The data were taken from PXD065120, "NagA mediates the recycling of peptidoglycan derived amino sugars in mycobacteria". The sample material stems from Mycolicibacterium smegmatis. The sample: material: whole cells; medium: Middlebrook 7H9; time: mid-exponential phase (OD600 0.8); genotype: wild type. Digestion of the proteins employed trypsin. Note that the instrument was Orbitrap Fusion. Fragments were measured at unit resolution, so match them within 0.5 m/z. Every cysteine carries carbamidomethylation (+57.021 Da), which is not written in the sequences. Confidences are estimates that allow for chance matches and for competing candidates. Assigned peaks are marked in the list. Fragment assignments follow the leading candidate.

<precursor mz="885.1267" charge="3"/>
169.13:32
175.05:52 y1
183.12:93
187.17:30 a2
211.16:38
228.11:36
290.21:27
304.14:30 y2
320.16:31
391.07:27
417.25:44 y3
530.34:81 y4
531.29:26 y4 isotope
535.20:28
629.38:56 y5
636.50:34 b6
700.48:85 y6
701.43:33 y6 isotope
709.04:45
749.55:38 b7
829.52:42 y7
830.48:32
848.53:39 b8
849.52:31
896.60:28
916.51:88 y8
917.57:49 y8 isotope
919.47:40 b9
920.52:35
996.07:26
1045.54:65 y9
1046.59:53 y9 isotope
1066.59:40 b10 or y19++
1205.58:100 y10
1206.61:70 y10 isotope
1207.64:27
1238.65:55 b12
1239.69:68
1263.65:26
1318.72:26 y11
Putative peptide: TLGLHNLVAFGDPLCESEAVLIER, probability 99%
PTMs: only the fixed ones | Elemental formula: C117H189N31O37S | Mass error: +0.1 ppm | Matched intensity: 65% | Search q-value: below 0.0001 | Protein: ATP phosphoribosyltransferase (hisG, A0QZX1) | Residues: 165-188 | Taxon: Mycolicibacterium smegmatis